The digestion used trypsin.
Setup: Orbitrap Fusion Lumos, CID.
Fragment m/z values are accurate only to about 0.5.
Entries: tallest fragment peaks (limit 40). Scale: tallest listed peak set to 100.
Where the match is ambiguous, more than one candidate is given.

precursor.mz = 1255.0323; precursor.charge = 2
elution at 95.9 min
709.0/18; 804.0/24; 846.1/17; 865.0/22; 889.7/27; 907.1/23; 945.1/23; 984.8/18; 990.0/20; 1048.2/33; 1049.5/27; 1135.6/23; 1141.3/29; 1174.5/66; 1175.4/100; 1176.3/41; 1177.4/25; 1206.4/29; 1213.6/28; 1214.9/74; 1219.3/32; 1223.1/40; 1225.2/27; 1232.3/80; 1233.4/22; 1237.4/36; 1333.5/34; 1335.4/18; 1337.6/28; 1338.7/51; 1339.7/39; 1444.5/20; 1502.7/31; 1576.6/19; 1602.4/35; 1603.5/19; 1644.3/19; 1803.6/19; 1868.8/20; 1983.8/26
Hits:
* (-17.03)-QNHYDYEDQTPLDVVMMGNEK	99%
Mods: cyclisation to pyroglutamate on the N-terminus
Chemical formula: C107H157N27O39S2
Share of listed intensity explained: 31%
Cleavages seen: 10 of 20
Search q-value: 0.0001
Order not shown by the fragments: Q1-Y4, L12-D13, M16-K21
Peaks accounted for:
mz,ion
709.0,y6
907.1,y8
1135.6,y10
1232.3,y11
1333.5,y12
1576.6,y14
1868.8,y16
1983.8,y17
804.0,b6
1048.2,b8
1602.4,b13
1444.5,y13-NH3
1233.4,y11 13C
1603.5,b13 13C